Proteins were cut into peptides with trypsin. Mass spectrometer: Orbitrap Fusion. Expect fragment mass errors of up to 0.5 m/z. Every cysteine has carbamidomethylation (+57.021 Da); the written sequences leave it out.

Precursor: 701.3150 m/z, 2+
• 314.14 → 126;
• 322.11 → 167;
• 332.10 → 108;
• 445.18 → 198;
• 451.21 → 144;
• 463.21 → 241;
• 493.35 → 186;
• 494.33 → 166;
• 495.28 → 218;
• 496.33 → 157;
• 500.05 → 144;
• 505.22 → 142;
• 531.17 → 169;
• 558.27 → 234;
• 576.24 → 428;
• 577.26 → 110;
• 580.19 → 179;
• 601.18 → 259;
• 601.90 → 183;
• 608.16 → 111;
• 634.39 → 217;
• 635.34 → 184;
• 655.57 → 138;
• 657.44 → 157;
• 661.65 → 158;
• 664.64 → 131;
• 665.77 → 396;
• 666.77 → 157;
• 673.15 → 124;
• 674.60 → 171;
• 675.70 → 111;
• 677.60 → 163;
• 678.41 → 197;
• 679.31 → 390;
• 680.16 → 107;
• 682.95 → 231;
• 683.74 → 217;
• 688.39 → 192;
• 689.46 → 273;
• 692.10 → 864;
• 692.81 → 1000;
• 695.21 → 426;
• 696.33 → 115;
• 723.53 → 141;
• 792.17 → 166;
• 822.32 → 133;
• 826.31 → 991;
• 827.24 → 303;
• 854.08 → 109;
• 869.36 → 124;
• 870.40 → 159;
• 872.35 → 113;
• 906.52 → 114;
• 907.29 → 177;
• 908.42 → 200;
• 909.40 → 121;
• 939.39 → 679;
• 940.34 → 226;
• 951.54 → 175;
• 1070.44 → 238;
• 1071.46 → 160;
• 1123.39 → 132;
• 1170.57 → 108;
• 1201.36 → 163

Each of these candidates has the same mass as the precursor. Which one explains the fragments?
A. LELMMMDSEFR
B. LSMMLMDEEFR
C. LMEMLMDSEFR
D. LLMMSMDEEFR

The answer is B.

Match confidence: 0.99
Fragment assignments: y2 322.11, y3 451.21, y4 580.19, y5 695.21, y6 826.31, y7 939.39, y8 1070.44, y9 1201.36, b3 332.10, b4 463.21, b5 576.24, b7 822.32, b3-H2O 314.14, b4-H2O 445.18, b5-H2O 558.27, p-H2O²⁺ 692.10, b5 isotope 577.26, y5 isotope 696.33, y6 isotope 827.24, y7 isotope 940.34, y8 isotope 1071.46